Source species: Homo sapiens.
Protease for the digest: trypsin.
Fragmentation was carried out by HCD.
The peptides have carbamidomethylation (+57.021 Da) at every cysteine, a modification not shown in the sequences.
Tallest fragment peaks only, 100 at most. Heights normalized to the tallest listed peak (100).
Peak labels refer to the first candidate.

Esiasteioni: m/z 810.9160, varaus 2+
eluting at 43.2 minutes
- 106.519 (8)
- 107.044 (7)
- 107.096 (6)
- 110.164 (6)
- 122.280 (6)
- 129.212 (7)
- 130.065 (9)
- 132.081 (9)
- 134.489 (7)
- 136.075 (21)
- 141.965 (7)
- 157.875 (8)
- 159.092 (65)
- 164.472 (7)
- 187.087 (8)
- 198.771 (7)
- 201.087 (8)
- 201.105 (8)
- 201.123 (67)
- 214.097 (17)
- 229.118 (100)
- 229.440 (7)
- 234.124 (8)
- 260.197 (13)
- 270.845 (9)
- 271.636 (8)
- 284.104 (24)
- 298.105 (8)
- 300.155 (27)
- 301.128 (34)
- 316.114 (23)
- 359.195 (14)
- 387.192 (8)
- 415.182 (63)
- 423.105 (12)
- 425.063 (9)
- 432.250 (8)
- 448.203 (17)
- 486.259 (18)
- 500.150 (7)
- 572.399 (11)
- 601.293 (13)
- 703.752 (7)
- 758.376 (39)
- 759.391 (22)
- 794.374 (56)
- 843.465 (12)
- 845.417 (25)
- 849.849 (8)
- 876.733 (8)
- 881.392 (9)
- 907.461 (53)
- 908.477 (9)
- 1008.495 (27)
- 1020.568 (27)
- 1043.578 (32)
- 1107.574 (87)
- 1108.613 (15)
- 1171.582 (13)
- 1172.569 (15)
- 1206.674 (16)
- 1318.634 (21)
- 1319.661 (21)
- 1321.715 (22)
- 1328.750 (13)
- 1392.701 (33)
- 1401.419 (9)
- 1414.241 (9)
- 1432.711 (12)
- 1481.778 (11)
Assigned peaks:
m/z 260.197: y2
m/z 432.250: y4
m/z 794.374: y7
m/z 907.461: y8
m/z 1107.574: y10
m/z 1392.701: y13
m/z 229.118: b2
m/z 300.155: b3
m/z 415.182: b4
m/z 601.293: b6
m/z 1043.578: y10-CH4SO
m/z 1171.582: b11-H2O
m/z 1172.569: b11-NH3
m/z 201.123: a2
m/z 201.087: internal EA
m/z 298.105: internal EAD-H2O
m/z 316.114: internal EAD
Hits:
1) VEADVSLLSM(ox)QGDLK [high, 90%]
Formula: C68H117N17O26S
Calculated monoisotopic mass: 1619.8076 Da
From protein: Protein AHNAK2 (AHNAK2, Q8IVF2)
Organism: Homo sapiens
Observed mass: 1619.817 Da